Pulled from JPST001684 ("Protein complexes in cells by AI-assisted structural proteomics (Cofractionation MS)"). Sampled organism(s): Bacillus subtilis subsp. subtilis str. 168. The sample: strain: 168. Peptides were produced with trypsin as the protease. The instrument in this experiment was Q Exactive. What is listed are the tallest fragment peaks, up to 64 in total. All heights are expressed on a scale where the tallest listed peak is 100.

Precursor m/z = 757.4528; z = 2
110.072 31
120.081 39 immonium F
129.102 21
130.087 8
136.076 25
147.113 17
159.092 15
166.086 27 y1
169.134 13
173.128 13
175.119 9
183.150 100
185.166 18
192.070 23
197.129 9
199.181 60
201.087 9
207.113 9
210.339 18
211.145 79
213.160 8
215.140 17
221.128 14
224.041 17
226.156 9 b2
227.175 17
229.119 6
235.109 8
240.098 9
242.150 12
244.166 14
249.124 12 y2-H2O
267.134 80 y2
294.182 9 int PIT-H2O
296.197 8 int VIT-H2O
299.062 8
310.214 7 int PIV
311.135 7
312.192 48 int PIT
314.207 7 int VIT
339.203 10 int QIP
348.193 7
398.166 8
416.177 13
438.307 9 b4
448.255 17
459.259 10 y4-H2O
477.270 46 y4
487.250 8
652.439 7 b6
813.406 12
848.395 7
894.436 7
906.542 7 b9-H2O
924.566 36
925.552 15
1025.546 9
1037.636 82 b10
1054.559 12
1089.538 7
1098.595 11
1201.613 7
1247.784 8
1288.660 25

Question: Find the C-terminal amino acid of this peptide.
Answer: Phenylalanine (F)

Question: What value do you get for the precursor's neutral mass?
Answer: Neutral mass = 2 × (m/z − 1.00728) = 1512.891 Da.

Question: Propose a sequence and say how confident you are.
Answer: KPIVITGSQIPITF
Probability: 0.99

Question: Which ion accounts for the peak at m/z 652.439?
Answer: At m/z 652.439 the ion is b6, which denotes the first 6 residues (KPIVIT), charge 1+.

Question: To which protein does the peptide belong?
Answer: L-asparaginase 1 (ansA, P26900), residues 104 to 117.

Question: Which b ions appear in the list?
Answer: b2, b4, b6 and b10.

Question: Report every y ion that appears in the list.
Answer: y1, y2 and y4.